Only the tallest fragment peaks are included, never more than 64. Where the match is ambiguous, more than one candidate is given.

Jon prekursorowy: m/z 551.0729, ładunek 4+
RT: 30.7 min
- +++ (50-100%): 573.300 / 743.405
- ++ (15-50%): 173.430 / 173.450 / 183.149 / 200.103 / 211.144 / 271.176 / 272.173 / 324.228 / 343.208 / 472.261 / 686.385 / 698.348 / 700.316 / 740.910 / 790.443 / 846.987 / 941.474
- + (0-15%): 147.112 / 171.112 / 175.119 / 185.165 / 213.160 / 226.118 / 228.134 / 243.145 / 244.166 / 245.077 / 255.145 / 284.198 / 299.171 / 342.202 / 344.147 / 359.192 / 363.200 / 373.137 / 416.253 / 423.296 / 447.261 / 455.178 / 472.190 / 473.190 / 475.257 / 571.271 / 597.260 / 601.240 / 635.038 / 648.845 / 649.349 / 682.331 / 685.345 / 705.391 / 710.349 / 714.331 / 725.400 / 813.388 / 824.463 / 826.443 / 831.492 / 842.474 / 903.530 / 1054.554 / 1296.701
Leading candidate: AAGVPLIVAINKIDKPGANPDK (99%)
Modified residues: none; Calculated monoisotopic mass: 2200.2580 Da; Error: +2.1 ppm; Neutral mass: 2200.262 Da; Order taken from the database: A1-G3, N11-K12, P16-N19, P20-D21
Fragment assignments:
- 147.112: y1
- 200.103: b3
- 226.118: int(PGA)
- 228.134: int(AGV)
- 271.176: a4
- 284.198: int(IVA)
- 299.171: b4
- 324.228: int(PLI)
- 359.192: y3
- 423.296: int(VPLI)
- 635.038: y18 3+
- 648.845: y12 2+
- 649.349: y12 2+ isotope
- 698.348: y7
- 705.391: y13 2+
- 740.910: y14 2+
- 790.443: y15 2+
- 826.443: y8
- 846.987: y16 2+
- 903.530: y17 2+
- 941.474: y9
- 1054.554: y10
- 1296.701: y12

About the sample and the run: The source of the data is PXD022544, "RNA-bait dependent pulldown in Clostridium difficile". Sample organism: Clostridioides difficile 630. Conditions of this sample: strain: 630; material: cell lysate; extract: RNA-bait pull-down eluate (streptavidin beads). Proteins were subjected to digestion with trypsin. Spectra from Orbitrap Fusion, fragmentation method HCD.